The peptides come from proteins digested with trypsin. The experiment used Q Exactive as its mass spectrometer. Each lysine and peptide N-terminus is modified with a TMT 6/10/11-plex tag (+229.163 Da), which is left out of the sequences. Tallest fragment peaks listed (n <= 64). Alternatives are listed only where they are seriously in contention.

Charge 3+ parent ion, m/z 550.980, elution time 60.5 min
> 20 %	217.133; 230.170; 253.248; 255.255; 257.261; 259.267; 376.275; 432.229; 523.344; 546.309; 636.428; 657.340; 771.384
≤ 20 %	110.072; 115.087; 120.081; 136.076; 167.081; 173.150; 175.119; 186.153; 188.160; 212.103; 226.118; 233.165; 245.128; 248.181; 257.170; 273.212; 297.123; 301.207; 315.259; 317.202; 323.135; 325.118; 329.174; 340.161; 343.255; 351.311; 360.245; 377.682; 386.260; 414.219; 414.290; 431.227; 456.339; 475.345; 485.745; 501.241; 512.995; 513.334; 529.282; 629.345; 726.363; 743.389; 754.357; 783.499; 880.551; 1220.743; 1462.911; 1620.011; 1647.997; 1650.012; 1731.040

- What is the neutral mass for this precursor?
  Neutral mass = 3 × (m/z − 1.00728) = 1649.918 Da.

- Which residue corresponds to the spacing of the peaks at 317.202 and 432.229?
  Subtraction gives 115.027, which matches the residue mass of aspartate (D) (115.027).

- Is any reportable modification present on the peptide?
  No, none to report.

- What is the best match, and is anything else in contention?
  SDPQNPFIFK
ID confidence: high

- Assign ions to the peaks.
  {"376.275": "y(1)", "523.344": "y(2)", "636.428": "y(3)", "783.499": "y(4)", "880.551": "y(5)", "317.202": "b(1)", "432.229": "b(2)", "529.282": "b(3)", "657.340": "b(4)", "771.384": "b(5)", "414.219": "b(2)-H2O", "754.357": "b(5)-NH3", "629.345": "a(4)", "743.389": "a(5)", "212.103": "internal-NP", "217.133": "internal-PF-CO", "226.118": "internal-PQ", "245.128": "internal-PF", "340.161": "internal-PQN", "120.081": "imm(F)", "230.170": "cleaved tag"}

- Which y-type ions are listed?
  y1, y2, y3, y4 and y5.